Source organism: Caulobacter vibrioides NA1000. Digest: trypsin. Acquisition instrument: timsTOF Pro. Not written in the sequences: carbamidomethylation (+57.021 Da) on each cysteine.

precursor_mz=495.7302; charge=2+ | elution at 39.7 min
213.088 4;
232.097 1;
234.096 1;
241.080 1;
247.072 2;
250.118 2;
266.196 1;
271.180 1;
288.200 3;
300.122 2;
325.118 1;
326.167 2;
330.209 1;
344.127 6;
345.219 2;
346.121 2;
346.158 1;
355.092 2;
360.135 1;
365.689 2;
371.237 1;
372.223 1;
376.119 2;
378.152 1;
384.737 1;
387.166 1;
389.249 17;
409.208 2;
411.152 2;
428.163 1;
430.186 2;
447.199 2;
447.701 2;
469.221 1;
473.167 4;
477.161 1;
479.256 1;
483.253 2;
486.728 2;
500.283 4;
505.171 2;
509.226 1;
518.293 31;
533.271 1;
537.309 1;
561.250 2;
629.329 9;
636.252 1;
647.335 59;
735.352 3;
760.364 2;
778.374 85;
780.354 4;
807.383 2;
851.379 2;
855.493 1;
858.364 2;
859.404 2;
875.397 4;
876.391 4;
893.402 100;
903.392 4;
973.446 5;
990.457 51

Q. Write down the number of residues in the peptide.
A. Residue count: 8.

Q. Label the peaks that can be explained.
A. 288.200 [y2 +LR], 389.249 [y3 +T], 518.293 [y4 +E], 647.335 [y5 +E], 778.374 [y6 +M], 893.402 [y7 +D], 447.199 [y7^2], 213.088 [b2 +PD], 344.127 [b3 +M], 473.167 [b4 +E], 271.180 [y2-NH3], 371.237 [y3-H2O], 372.223 [y3-NH3], 500.283 [y4-H2O], 629.329 [y5-H2O], 760.364 [y6-H2O], 875.397 [y7-H2O], 486.728 [p-H2O^2], 990.457 [p], 247.072 [int. DM], 376.119 [int. DME]

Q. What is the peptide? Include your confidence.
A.
#1 PDMEETLR (99%)

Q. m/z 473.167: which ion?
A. That's b4 at m/z 473.167, in other words the first 4 residues (PDME), charge 1+.

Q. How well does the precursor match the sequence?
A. The mass error is -3.0 ppm, as the calculated m/z is 495.7317.

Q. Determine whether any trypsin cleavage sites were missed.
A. Missed cleavages: none.

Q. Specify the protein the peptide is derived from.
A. Thiazole synthase (thiG, B8GWN0), residues 124 to 131.